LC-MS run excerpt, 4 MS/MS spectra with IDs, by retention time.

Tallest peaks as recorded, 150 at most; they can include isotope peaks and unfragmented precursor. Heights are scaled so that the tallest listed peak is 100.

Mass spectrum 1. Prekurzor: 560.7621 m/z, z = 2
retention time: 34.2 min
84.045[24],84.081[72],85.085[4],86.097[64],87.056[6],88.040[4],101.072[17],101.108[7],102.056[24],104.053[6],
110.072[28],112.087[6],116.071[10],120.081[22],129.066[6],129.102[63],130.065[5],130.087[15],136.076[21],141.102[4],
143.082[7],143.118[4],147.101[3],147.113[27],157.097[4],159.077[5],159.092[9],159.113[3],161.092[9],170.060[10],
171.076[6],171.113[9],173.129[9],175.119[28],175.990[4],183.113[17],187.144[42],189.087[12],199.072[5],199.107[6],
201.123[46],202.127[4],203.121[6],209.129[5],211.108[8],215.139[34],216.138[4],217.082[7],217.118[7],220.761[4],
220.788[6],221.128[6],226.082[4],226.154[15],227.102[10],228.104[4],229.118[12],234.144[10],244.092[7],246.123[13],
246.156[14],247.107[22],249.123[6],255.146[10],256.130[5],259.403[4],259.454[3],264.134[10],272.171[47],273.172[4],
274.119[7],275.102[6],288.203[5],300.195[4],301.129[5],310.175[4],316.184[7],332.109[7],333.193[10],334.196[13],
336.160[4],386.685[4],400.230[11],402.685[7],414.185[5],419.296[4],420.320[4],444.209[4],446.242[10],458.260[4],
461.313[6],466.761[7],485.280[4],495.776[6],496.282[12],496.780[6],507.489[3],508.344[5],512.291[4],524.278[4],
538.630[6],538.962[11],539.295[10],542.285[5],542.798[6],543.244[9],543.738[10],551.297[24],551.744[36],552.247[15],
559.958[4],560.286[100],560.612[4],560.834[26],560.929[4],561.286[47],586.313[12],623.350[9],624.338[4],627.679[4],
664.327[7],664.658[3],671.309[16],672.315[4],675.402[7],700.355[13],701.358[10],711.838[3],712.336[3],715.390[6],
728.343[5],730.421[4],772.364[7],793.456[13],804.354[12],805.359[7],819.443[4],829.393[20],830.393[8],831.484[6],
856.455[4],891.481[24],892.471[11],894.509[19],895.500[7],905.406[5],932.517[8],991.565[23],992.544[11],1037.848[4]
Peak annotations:
- y1 +R, 175.119
- y2 +P, 272.171
- y3 +Q, 400.230
- y4 +W, 586.313
- y5 +N, 700.355
- y6 +E, 829.393
- y2-17, 255.146
- b2-18, 274.119
- b2-17, 275.102
- a1, 101.072
- a2, 264.134
- Imm-E-18, 84.045
- Imm-N, 87.056
- Imm-E, 102.056
- Imm-R-17, 112.087
- Imm-Y, 136.076
- Imm-W, 159.092
- y2+i, 273.172
- y5+i, 701.358
- y6+i, 830.393
Putative IDs:
* QYENWQPR (0.99)

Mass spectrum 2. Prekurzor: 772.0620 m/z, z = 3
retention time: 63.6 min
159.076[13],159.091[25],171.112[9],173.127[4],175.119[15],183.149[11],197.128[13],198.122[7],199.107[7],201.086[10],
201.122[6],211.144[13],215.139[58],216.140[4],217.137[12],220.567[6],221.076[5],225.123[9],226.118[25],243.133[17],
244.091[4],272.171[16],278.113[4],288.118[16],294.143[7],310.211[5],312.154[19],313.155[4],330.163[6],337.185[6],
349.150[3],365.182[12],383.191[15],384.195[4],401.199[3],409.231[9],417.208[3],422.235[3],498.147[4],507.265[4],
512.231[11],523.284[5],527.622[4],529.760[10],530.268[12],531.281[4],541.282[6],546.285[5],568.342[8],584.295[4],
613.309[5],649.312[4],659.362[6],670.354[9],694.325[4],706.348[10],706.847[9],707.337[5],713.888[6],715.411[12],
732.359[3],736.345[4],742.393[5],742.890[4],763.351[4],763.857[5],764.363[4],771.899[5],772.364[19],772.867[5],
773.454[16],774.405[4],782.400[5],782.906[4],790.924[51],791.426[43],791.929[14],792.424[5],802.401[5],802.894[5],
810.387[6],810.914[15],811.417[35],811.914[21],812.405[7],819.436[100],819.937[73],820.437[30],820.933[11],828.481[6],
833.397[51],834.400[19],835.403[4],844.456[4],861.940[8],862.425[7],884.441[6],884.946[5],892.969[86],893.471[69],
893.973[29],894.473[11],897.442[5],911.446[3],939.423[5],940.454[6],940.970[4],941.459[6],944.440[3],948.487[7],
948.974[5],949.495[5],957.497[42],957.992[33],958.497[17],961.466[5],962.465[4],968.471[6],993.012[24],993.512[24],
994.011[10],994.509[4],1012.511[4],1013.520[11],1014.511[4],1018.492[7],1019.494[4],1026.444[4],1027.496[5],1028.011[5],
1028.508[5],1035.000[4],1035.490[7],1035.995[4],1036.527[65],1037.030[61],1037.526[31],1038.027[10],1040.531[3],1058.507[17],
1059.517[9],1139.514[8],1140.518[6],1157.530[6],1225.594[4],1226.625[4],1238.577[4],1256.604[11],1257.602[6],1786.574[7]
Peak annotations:
- y1 +R, 175.119
- y6, 715.411
- y7 +L, 828.481
- y12^2, 713.888
- y13^2 +G, 742.393
- y14^2 +P, 790.924
- y15^2 +G, 819.436
- y16^2 +F, 892.969
- y17^2 +E, 957.497
- y18^2 +A, 993.012
- y19^2 +S, 1036.527
- b2 +EL, 243.133
- b3 +S, 330.163
- b4 +A, 401.199
- y15-17^2, 810.914
- y17-18^2, 948.487
- y17-17^2, 948.974
- y19-17^2, 1028.011
- b2-18, 225.123
- b3-18, 312.154
- b4-18, 383.191
- b5-18, 512.231
- a2, 215.139
- internal-SA, 159.076
- internal-LG, 171.112
- internal-LS-28, 173.127
- internal-AE, 201.086
- internal-LS, 201.122
- internal-SAE, 288.118
- a2+i, 216.140
- b3-18+i, 313.155
- b4-18+i, 384.195
- y13^2+i, 742.890
- y14^2+i, 791.426
- y14^2+2i, 791.929
- y15^2+i, 819.937
- y15^2+2i, 820.437
- y15^2+3i, 820.933
- y16^2+i, 893.471
- y16^2+2i, 893.973
- y16^2+3i, 894.473
- y17^2+i, 957.992
- y17^2+2i, 958.497
- y18^2+i, 993.512
- y18^2+2i, 994.011
- y18^2+3i, 994.509
- y19-17^2+i, 1028.508
- y19^2+i, 1037.030
- y19^2+2i, 1037.526
- y19^2+3i, 1038.027
Putative IDs:
* ELSAEFGPGGRQQELGQELLR (0.99)
Likely co-fragmented peptide: ENFCNIHVSLVPQPSSTGEQK (3+, m/z 772.04): b2 244.091, y6 649.312, y7 736.345, y8 833.397, y10 1058.507, b10 1157.530, b11 1256.604

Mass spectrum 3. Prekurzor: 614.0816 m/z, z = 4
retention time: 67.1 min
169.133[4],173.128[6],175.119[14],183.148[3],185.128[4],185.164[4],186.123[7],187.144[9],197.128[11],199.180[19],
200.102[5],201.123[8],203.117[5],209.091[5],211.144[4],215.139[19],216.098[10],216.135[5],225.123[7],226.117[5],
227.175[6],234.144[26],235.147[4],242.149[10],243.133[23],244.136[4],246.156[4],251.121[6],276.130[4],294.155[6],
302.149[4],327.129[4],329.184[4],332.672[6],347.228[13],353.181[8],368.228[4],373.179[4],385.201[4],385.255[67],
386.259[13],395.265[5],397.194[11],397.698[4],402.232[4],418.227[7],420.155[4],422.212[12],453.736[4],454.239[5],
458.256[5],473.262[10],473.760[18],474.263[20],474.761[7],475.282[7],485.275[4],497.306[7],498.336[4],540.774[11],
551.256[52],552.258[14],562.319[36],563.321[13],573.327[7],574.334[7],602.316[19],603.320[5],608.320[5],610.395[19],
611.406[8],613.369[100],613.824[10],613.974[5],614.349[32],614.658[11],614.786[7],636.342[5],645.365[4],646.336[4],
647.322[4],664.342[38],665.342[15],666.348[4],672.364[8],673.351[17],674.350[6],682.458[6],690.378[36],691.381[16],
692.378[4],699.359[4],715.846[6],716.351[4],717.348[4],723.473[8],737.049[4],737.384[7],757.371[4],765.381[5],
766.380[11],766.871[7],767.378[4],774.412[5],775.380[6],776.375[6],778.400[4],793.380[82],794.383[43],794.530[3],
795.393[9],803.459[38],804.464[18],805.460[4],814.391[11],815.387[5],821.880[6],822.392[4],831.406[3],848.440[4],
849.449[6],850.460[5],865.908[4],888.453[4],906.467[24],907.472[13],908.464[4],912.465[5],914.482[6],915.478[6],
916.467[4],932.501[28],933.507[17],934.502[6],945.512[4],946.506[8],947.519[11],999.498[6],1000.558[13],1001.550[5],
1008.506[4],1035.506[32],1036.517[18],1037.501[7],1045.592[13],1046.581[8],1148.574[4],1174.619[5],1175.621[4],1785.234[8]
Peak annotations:
- y2 +SK, 234.144
- y4 +PS, 418.227
- y6 +PS, 602.316
- y8 +PD, 814.391
- y10 +GK, 999.498
- y13^2 +SQI, 664.342
- y14^2 +C, 715.846
- y15^2 +T, 766.380
- y17^2 +AQ, 865.908
- b2 +KS, 216.135
- b5 +PLA, 497.306
- b6 +L, 610.395
- b7 +L, 723.473
- y15-18^2, 757.371
- y16-17^2, 821.880
- y2+i, 235.147
- y6+i, 603.320
- y14^2+i, 716.351
- y8+i, 815.387
Putative IDs:
* KSPLALLAQTCSQIGKPDPSPSSK (0.90)

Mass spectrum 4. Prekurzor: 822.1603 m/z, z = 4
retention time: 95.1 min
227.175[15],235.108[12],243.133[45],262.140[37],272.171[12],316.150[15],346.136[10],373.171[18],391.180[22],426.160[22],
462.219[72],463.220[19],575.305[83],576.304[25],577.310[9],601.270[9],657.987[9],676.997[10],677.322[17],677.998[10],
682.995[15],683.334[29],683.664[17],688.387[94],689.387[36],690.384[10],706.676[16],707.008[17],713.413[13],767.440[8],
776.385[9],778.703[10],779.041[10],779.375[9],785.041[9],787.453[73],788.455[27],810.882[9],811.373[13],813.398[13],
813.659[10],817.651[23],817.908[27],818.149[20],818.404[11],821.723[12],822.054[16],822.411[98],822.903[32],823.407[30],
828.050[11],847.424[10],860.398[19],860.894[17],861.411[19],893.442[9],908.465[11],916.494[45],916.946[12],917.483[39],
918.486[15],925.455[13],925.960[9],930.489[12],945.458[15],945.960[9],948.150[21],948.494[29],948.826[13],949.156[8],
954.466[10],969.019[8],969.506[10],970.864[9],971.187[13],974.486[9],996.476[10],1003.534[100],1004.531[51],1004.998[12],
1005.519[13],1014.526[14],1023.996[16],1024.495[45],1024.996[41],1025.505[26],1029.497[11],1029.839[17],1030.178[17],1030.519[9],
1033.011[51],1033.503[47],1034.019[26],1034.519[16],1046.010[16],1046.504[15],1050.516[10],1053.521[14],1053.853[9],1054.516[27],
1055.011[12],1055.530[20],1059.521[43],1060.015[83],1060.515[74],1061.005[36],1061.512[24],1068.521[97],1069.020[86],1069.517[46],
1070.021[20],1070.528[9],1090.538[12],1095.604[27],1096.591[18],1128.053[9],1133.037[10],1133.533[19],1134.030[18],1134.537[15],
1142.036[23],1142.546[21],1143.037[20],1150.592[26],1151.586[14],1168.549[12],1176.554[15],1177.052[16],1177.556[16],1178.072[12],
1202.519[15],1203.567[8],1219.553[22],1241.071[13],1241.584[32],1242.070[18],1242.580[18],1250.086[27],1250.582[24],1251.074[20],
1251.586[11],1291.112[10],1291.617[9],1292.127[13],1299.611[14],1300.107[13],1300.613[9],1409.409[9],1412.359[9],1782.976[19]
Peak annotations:
- y2 +DK, 262.140
- y3 +E, 391.180
- y4 +A, 462.219
- y5 +L, 575.305
- y6 +I, 688.387
- y7 +V, 787.453
- y8 +E, 916.494
- y9 +S, 1003.534
- y10 +F, 1150.592
- y25^3, 948.150
- y27^3 +ED, 1029.497
- b10, 1219.553
- b15^2, 925.455
- b18^2 +GTG, 1033.011
- b19^2 +A, 1068.521
- b20^2 +F, 1142.036
- b22^2 +SE, 1250.086
- b23^2 +V, 1299.611
- y3-18, 373.171
- b4-18, 426.160
- b10-17, 1202.519
- b10-18^2, 601.270
- b13-17^2, 810.882
- b14-17^2, 860.398
- b15-17^2, 916.946
- b16-17^2, 945.458
- b18-18^2, 1023.996
- b18-17^2, 1024.495
- b19-18^2, 1059.521
- b19-17^2, 1060.015
- b20-18^2, 1133.037
- b20-17^2, 1133.533
- b21-18^2, 1176.554
- b22-18^2, 1241.071
- b22-17^2, 1241.584
- b23-17^2, 1291.112
- precursor-18^4, 817.651
- precursor-17^4, 817.908
- internal-IL, 227.175
- internal-FS, 235.108
- internal-SEV, 316.150
- internal-FSEV, 463.220
- y5+i, 576.304
- y5+2i, 577.310
- y6+i, 689.387
- y6+2i, 690.384
- y7+i, 788.455
- b14-17^2+i, 860.894
- b15^2+i, 925.960
- b16-17^2+i, 945.960
- y9+i, 1004.531
- b18-17^2+i, 1024.996
- b18-17^2+2i, 1025.505
- y27^3+i, 1029.839
- y27^3+2i, 1030.178
- y27^3+3i, 1030.519
- b19-17^2+i, 1060.515
- b19^2+i, 1069.020
- b19^2+2i, 1069.517
- b19^2+3i, 1070.021
- b20-17^2+i, 1134.030
- b20-17^2+2i, 1134.537
- b20^2+i, 1142.546
- b20^2+2i, 1143.037
- y10+i, 1151.586
- b21-18^2+i, 1177.052
- b21-18^2+2i, 1177.556
- b22^2+i, 1250.582
- b22^2+2i, 1251.074
- b22^2+3i, 1251.586
- b23-17^2+i, 1291.617
- b23-17^2+2i, 1292.127
- b23^2+i, 1300.107
- b23^2+2i, 1300.613
Putative IDs:
* QAEDIRDIYDFRDVLGTGAFSEVILAEDK (0.99)

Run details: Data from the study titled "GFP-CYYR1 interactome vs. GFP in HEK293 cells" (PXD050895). The biological material was derived from Homo sapiens. The study asks which proteins interact with the previously uncharacterised protein CYYR1. HEK293 cells were transfected with GFP-CYYR1 or GFP alone, and lysates were purified on GFP-Trap resin and compared by label-free quantitative proteomics, with five biological replicates per condition. GFP-Trap pull-down from transfected HEK293 lysates, on-bead trypsin/LysC digestion, C18 StageTip desalting; nanoLC (50 cm C18, 91 min gradient) on Q Exactive HF-X, data-dependent top-20 HCD, label-free quantification. Sample details: strain: HEK293; material: cell lysate; extract: GFP-Trap affinity pull-down. The peptides come from proteins digested with trypsin. MS instrument: Q Exactive HF-X | fragmentation: HCD.